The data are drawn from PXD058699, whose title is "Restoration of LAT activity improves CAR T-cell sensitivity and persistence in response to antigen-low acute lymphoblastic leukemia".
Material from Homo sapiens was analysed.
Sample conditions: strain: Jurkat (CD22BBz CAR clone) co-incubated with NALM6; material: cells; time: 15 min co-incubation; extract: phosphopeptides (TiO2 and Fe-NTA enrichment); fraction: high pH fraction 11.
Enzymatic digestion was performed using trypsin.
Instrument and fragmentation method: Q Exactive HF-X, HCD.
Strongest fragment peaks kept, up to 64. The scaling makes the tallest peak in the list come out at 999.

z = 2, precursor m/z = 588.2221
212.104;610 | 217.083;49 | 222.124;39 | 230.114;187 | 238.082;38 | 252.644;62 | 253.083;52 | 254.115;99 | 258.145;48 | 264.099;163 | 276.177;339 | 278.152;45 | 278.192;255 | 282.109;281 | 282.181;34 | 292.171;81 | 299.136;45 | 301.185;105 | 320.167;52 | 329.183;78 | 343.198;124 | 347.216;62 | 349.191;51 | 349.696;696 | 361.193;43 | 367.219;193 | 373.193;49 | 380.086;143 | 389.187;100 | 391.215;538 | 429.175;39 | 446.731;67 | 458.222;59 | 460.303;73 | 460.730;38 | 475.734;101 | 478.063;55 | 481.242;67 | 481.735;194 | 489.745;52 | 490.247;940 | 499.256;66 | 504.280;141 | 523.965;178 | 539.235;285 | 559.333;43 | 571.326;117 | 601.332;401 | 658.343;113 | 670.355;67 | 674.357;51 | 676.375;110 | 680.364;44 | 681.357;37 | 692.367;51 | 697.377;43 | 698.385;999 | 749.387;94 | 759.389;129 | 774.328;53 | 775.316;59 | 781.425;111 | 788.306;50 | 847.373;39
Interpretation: S(+79.97)ET(+79.97)PPHWR(+6.02)
Estimated confidence: 99%
Lower-ranked matches: none
PTMs: phosphorylation on S1, phosphorylation on T3 and a heavy SILAC label on R8 | Precursor error: -0.7 ppm | Cleavages seen: 4 of 7 | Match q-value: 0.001 | Protein match: Peptidyl-prolyl cis-trans isomerase G (PPIG, Q13427) | Measured neutral mass: 1174.430 Da | Order not shown by the fragments: S1-T3, W7-R8
Peaks accounted for:
212.104;610 none | 217.083;49 none | 222.124;39 none | 230.114;187 none | 238.082;38 none | 252.644;62 none | 253.083;52 none | 254.115;99 none | 258.145;48 none | 264.099;163 none | 276.177;339 none | 278.152;45 none | 278.192;255 none | 282.109;281 none | 282.181;34 none | 292.171;81 none | 299.136;45 none | 301.185;105 none | 320.167;52 none | 329.183;78 none | 343.198;124 none | 347.216;62 none | 349.191;51 none | 349.696;696 y5++ | 361.193;43 none | 367.219;193 y2 | 373.193;49 none | 380.086;143 b3-H3PO4 | 389.187;100 none | 391.215;538 y6-H3PO4++ | 429.175;39 none | 446.731;67 none | 458.222;59 none | 460.303;73 none | 460.730;38 none | 475.734;101 none | 478.063;55 b3 | 481.242;67 none | 481.735;194 none | 489.745;52 none | 490.247;940 none | 499.256;66 none | 504.280;141 y3 | 523.965;178 none | 539.235;285 p-H3PO4++ | 559.333;43 none | 571.326;117 none | 601.332;401 y4 | 658.343;113 none | 670.355;67 none | 674.357;51 none | 676.375;110 none | 680.364;44 none | 681.357;37 y5-NH3 | 692.367;51 none | 697.377;43 none | 698.385;999 y5 | 749.387;94 none | 759.389;129 none | 774.328;53 none | 775.316;59 none | 781.425;111 y6-H3PO4 | 788.306;50 none | 847.373;39 none